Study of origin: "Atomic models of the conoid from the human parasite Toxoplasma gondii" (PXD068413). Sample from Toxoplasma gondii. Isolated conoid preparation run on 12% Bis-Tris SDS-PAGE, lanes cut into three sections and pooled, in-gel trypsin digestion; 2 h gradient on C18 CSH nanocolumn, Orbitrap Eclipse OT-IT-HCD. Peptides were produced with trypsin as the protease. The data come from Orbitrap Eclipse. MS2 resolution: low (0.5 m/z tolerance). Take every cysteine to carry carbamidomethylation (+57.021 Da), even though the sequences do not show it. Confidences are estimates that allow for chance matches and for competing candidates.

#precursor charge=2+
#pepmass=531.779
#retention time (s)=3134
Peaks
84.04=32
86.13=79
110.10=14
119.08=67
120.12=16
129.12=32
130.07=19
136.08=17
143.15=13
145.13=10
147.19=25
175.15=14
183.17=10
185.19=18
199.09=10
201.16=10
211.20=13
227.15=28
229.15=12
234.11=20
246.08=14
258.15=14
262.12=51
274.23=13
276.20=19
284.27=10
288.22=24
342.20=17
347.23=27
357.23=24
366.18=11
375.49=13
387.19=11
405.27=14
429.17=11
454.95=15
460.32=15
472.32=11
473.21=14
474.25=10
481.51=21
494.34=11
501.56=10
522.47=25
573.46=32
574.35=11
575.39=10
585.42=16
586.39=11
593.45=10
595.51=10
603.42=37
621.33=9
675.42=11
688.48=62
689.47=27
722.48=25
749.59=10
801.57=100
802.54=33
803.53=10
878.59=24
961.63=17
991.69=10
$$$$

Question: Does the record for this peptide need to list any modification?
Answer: No modifications to list.

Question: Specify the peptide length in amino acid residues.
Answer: The peptide has 9 residues.

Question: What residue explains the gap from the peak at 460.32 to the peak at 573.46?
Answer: Observed difference: 113.14. Matching residue: leucine or isoleucine (L/I). Residue mass: 113.08.

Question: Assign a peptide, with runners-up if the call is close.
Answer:
1) TCLDLLAEK [confident, 99%]

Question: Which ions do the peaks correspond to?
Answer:
86.13  L/I immonium
129.12  y1-H2O
147.19  y1
234.11  a2
262.12  b2
276.20  y2
347.23  y3 or a3
357.23  b3-H2O
460.32  y4
472.32  b4-H2O or y8-H2O 2+
481.51  y8 2+
573.46  y5
574.35  y5 13C
585.42  b5-H2O
603.42  b5
688.48  y6
689.47  y6 13C
801.57  y7
802.54  y7 13C
961.63  y8

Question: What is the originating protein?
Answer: RAP domain-containing protein (TGME49_237010, S8EW79), residues 433 to 441.

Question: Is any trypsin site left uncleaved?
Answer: It has none.

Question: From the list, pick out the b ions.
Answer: b2 and b5.

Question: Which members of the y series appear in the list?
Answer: y1, y2, y4, y5, y6, y7 and y8.